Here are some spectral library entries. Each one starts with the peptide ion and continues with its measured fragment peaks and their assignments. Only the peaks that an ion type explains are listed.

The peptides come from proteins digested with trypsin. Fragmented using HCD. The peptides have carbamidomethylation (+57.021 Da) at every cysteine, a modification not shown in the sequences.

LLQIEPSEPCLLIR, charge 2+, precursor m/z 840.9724
1084.580 [100] y9 | 1213.622 [32] y10 | 355.234 [29] b3 | 1326.705 [21] y11 | 771.454 [19] y6 | 242.150 [11] internal LQ | 227.175 [8] b2 | 199.180 [8] a2 |
484.276 [7] internal LQIE | 371.192 [6] internal QIE | 214.155 [5] internal LQ-CO | 987.527 [5] y8 | 718.881 [5] y12-H2O++ | 468.318 [4] b4 | 1195.610 [4] y10-H2O | 353.182 [4] internal QIE-H2O |
542.794 [4] y9++ | 243.134 [4] internal IE | 175.119 [3] y1 | 597.360 [3] b5 | 1454.763 [3] y12 | 900.495 [2] y7 | 225.123 [2] internal IE-H2O | 1437.739 [2] y12-NH3
Match confidence: secure, 99%

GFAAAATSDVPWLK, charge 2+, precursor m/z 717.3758
543.328 [100] y4 | 276.134 [63] b3 | 1016.540 [48] y9 | 945.503 [43] y8 | 205.097 [39] b2 | 1087.576 [38] y10 | 177.102 [27] a2 | 844.455 [24] y7 |
347.171 [23] b4 | 642.397 [21] y5 | 418.208 [17] b5 | 1158.614 [17] y11 | 390.213 [16] a5 | 284.139 [15] internal PW | 397.223 [13] internal PWL | 319.176 [10] a4 |
757.423 [10] y6 | 260.197 [9] y2 | 147.113 [9] y1
Match confidence: secure, 99%

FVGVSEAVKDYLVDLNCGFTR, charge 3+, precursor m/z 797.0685
982.439 [100] y8 | 219.149 [97] a2 | 1072.025 [63] y19++ | 754.329 [54] y6 | 1081.507 [52] y9 | 867.413 [45] y7 | 247.144 [39] b2 | 304.165 [35] b3 |
1195.594 [35] b11 | 1472.678 [33] y12 | 993.981 [30] y17++ | 640.286 [26] y5 | 1600.772 [20] y13 | 1357.652 [17] y11 | 1194.591 [17] y10 | 480.256 [15] y4 |
288.119 [12] internal SEA | 801.394 [12] y13++ isotope | 175.119 [11] y1 | 1308.678 [11] b12 | 800.892 [11] y13++ | 228.134 [11] internal LN | 950.466 [10] y16++ | 1121.555 [10] y20++
Match confidence: secure, 99%

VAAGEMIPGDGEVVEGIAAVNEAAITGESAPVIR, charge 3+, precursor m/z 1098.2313
929.504 [100] y9 | 828.456 [72] y8 | 672.338 [69] b7 | 484.324 [64] y4 | 1042.588 [41] y10 | 1427.746 [40] y14 | 1113.624 [37] y11 | 1184.662 [36] y12 |
642.393 [29] y6 | 559.254 [28] b6 | 555.361 [24] y5 | 644.343 [16] a7 | 771.435 [15] y7 | 1511.703 [15] b16 | 1527.819 [14] y15 isotope | 1313.703 [13] y13 |
1526.816 [13] y15 | 1597.850 [13] y16 | 1226.571 [13] b13 | 175.118 [11] y1 | 1668.888 [10] y17 | 555.240 [10] internal PGDGEV | 1311.172 [9] y27++ | 1325.640 [8] b14
Match confidence: secure, 99%